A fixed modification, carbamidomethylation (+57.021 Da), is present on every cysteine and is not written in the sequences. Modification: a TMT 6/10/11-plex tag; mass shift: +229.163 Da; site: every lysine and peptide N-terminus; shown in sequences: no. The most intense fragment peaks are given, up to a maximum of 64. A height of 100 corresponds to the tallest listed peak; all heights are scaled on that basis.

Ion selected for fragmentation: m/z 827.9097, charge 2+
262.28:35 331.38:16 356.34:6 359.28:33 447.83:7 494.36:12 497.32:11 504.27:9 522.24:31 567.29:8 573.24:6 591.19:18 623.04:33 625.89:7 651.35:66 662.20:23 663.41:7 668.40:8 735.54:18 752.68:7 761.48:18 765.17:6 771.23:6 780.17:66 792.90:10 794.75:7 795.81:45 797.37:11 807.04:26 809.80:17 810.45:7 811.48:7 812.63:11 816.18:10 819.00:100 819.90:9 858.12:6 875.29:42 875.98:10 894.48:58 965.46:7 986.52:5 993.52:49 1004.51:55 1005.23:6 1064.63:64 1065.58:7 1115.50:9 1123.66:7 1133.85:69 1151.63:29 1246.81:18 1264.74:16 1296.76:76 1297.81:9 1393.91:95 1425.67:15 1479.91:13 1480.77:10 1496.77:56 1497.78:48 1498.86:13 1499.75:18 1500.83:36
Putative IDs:
1) EYEENVASLESR	confident, 99%
Precursor mass error: -0.0 ppm | Neutral mass: 1653.805 Da | Order not shown by the fragments: S11-R12
Matched peaks: 819.00 = precursor-H2O++; 1393.91 = b10+; 1296.76 = y11+; 1133.85 = y10+; 651.35 = b3+; 780.17 = b4+; 1064.63 = b7+; 894.48 = b5+; 1004.51 = y9+; 993.52 = b6+; 875.29 = y8+; 262.28 = y2+; 359.28 = b1+; 522.24 = b2+; 1151.63 = b8+; 662.20 = y6+; 761.48 = y7+; 591.19 = y5+; 1246.81 = b9-H2O+; 1264.74 = b9+; 331.38 = a1+; 494.36 = a2+; 1115.50 = y10-H2O+; 1297.81 = y11+ isotope; 504.27 = y4+ or b2-H2O+; 567.29 = y10++; 965.46 = a6+; 1123.66 = a8+; 1065.58 = b7+ isotope; 573.24 = y5-H2O+; 986.52 = y9-H2O+

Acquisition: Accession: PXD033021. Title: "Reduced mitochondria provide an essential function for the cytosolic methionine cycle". The sample comes from Paratrimastix pyriformis. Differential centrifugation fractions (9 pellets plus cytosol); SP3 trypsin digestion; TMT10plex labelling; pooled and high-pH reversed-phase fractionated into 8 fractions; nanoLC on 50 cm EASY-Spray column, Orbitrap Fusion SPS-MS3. The sample: material: cells; tmt channels: differential centrifugation subcellular fractions (LOPIT). The digest was prepared with trypsin. Precursors were fragmented using CID; instrument: Orbitrap Fusion. MS2 resolution: low (0.5 m/z tolerance).